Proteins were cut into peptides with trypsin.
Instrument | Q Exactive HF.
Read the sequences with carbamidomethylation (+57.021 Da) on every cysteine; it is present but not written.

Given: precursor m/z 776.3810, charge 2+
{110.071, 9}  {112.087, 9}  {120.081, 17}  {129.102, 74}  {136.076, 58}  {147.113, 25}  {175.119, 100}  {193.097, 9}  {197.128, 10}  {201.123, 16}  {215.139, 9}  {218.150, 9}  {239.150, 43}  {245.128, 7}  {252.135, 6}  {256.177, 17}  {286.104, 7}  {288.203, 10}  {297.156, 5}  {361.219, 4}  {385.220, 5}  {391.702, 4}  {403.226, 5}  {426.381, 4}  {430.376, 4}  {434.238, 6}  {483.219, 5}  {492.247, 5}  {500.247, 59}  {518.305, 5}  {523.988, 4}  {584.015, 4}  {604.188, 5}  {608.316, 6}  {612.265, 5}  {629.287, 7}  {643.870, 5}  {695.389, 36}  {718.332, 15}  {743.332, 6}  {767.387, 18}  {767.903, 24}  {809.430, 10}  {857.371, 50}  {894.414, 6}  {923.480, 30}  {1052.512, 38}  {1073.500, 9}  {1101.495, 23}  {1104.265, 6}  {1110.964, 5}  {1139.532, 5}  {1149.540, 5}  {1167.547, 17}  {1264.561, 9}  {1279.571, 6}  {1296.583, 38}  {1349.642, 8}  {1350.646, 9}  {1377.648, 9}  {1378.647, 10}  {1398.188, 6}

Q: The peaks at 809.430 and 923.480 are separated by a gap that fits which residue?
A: A difference of 114.050 is observed; it matches asparagine (N), residue mass 114.043.

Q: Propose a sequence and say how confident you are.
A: VREDENNPFYLR
Posterior probability: 0.99

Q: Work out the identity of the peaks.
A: R-NH3 immonium (112.087), F immonium (120.081), Y immonium (136.076), y1 (175.119), b2-NH3 (239.150), internal PF (245.128), b2 (256.177), y2 (288.203), b3 (385.220), y3-NH3 (434.238), b4-NH3 (483.219), b4 (500.247), b5-NH3 (612.265), b5 (629.287), y5 (695.389), y11-NH3^2 (718.332), b6 (743.332), y6 (809.430), b7 (857.371), y7 (923.480), y8 (1052.512), a9 (1073.500), b9 (1101.495), y9-H2O (1149.540), y9 (1167.547), b10 (1264.561), y10-NH3 (1279.571), y10 (1296.583), a11 (1349.642), a11 isotope (1350.646), b11 (1377.648), b11 isotope (1378.647)

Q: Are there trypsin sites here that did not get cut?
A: Number missed: 1, directly after R2.

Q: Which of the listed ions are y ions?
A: y1, y2, y5, y6, y7, y8, y9 and y10.